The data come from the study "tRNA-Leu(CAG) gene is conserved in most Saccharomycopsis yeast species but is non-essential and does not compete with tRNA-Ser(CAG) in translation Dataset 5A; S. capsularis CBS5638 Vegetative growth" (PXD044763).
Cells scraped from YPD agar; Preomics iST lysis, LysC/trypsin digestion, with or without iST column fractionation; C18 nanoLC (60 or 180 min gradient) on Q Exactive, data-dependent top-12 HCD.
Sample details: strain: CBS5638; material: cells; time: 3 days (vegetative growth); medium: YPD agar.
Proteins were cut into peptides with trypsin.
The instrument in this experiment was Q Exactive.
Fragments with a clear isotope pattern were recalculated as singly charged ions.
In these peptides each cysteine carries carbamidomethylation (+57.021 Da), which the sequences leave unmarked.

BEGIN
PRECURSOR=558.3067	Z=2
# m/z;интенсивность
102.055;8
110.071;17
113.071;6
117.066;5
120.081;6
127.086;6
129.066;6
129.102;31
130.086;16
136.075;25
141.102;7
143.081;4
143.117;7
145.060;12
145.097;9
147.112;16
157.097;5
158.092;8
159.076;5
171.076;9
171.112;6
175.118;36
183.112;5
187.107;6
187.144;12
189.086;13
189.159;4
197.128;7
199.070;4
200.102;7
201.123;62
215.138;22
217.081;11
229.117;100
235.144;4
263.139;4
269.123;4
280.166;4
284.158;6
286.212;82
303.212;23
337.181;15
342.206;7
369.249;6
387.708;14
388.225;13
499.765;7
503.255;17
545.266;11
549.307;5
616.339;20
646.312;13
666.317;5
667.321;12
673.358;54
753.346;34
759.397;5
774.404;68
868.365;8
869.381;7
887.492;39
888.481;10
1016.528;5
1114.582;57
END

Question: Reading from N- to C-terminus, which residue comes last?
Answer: Lysine (K)

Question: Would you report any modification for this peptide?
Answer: No modification to report.

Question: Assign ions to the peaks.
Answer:
y1+ +K 147.112
y2+ +R 303.212
y5+ +PTD 616.339
y6+ +G 673.358
y6++ 337.181
y7+ +T 774.404
y7++ 387.708
y8+ +I 887.492
y9+ +E 1016.528
b2+ +VE 229.117
y1-H2O+ 129.102
y1-NH3+ 130.086
y9-H2O++ 499.765
a2+ 201.123
internal TG 159.076
internal IT-CO 187.144
internal TD-CO 189.086
internal IT-H2O 197.128
internal TD-H2O 199.070
internal IT 215.138
internal TD 217.081
immonium E 102.055

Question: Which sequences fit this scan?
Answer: VEITGPTDRK (0.99)

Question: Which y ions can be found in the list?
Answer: y1, y2, y5, y6, y7, y8 and y9.

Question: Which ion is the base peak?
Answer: The peak at m/z 229.117 belongs to b2+, i.e. the first 2 residues (VE), charge 1+.